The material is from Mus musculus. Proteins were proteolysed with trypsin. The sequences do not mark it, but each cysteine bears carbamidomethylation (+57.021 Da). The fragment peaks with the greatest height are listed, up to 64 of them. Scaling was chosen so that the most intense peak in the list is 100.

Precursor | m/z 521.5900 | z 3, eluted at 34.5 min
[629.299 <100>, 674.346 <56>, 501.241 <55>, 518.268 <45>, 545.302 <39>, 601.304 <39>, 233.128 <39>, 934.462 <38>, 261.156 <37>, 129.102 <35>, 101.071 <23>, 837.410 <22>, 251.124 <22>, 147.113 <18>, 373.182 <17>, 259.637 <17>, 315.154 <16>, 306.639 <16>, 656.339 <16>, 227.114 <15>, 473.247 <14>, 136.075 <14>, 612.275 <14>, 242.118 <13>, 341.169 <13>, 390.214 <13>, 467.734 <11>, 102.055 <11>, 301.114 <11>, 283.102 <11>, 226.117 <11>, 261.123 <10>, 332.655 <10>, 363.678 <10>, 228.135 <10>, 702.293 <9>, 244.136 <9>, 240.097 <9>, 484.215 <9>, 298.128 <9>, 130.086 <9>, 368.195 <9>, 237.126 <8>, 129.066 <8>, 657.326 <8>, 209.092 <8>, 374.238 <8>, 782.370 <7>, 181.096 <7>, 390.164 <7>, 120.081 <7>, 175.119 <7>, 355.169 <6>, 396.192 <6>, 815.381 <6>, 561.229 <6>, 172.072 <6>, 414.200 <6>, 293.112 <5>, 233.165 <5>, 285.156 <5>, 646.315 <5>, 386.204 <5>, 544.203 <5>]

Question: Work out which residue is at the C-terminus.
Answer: Lysine, K.

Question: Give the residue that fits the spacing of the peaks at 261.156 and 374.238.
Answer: The interval measures 113.082 and matches leucine or isoleucine (L/I), residue mass 113.084.

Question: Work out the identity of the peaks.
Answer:
147.11 → y1
261.16 → y2
374.24 → y3
545.30 → y5
674.35 → y6
837.41 → y7
934.46 → y8
467.73 → y8(2+)
373.18 → b3
501.24 → b4
251.12 → b4(2+)
629.30 → b5
315.15 → b5(2+)
363.68 → b6(2+)
129.10 → y1-H2O
130.09 → y1-NH3
656.34 → y6-H2O
227.11 → b2-NH3
355.17 → b3-H2O
484.22 → b4-NH3
242.12 → b4-H2O(2+)
612.28 → b5-NH3
306.64 → b5-NH3(2+)
473.25 → a4
601.30 → a5
172.07 → internal GN
226.12 → internal QP
228.14 → internal NI
233.13 → internal PY-CO
261.12 → internal PY
283.10 → internal EGN-H2O
285.16 → internal GNI
293.11 → internal YE
301.11 → internal EGN
390.16 → internal PYE
414.20 → internal EGNI
561.23 → internal PYEGN
101.07 → immonium Q
102.06 → immonium E
136.08 → immonium Y

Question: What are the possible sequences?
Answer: SREQQPYEGNINK (99%)

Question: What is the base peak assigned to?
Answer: m/z 629.299 represents b5, namely the first 5 residues (SREQQ), charge 1+.

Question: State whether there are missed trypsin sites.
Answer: Missed after R2; count 1.